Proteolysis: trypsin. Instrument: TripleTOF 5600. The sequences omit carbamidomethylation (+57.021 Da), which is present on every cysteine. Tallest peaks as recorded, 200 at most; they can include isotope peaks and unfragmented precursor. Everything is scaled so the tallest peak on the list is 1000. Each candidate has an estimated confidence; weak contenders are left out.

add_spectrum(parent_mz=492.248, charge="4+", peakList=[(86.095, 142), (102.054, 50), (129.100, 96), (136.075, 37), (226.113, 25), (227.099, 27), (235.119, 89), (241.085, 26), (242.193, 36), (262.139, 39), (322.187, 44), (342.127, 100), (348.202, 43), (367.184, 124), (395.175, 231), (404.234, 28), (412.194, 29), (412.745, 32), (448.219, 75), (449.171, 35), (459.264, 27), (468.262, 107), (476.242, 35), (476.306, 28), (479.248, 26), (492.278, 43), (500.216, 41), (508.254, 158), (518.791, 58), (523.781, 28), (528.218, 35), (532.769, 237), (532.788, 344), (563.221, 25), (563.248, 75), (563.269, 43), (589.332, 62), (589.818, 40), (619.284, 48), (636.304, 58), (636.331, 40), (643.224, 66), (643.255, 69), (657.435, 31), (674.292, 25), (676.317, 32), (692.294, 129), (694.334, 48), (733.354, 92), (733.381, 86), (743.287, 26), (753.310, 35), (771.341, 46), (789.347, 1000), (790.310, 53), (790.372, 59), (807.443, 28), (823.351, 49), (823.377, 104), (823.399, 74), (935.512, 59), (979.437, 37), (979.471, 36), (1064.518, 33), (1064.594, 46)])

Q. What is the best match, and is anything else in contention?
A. IKPHLMSQELPEDWDK (very strong)

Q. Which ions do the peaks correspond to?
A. 789.347 (y(6)), 532.788 (b(9)^2+), 395.175 (y(6)^2+), 86.095 (imm. L/I), 692.294 (y(5)), 468.262 (b(8)^2+), 235.119 (int PH), 448.219 (y(3)), 563.248 (y(4)), 589.332 (b(10)^2+), 935.512 (b(8)), 102.054 (imm. E), 694.334 (int PHLMSQ), 771.341 (y(6)-18), 348.202 (int PHL), 262.139 (y(2)), 523.781 (b(9)-18^2+), 807.443 (b(7)), 404.234 (b(7)^2+), 476.306 (b(4)), 459.264 (b(4)-17), 479.248 (int PHLM), 674.292 (y(5)-18)

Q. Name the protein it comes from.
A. Protein disulfide-isomerase (P4HB, P07237), residues 351 to 366.

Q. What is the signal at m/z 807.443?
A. The ion observed at m/z 807.443 is b(7). It represents the first 7 residues (IKPHLMS), charge 1+.

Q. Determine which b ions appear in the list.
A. b4, b7, b8, b9 and b10.

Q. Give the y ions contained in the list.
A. y2, y3, y4, y5 and y6.